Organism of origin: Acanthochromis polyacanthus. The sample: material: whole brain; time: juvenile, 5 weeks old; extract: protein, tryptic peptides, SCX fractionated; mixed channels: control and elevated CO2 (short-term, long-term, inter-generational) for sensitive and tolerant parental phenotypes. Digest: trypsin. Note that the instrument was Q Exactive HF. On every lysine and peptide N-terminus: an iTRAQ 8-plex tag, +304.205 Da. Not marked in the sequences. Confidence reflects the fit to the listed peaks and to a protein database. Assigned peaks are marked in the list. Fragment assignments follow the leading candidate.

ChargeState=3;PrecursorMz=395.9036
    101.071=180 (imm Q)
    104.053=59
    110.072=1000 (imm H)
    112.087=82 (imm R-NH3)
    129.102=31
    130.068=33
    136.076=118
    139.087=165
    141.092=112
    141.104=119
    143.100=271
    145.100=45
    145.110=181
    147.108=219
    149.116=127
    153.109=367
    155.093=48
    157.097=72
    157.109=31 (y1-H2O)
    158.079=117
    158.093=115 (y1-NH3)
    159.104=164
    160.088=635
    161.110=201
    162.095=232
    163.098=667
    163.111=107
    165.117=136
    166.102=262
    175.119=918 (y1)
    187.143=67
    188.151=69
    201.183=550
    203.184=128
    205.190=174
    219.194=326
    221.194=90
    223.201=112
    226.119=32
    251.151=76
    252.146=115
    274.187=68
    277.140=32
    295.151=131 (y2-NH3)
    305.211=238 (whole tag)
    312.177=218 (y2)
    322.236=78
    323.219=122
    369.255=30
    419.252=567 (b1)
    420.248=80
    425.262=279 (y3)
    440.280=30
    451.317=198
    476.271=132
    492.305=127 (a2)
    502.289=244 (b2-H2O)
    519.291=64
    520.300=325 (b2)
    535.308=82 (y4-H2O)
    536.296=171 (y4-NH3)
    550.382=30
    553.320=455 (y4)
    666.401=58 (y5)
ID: NTLQLHR
Confidence: 0.99
Close rivals: none in contention
PTMs: only the fixed ones
Theoretical neutral mass: 1184.6933 Da
Precursor mass error: -3.6 ppm
Bond coverage: 6 of 6
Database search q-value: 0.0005
From protein: Ribosomal protein L15 (A0A3Q1F737)
Position in protein: 196-202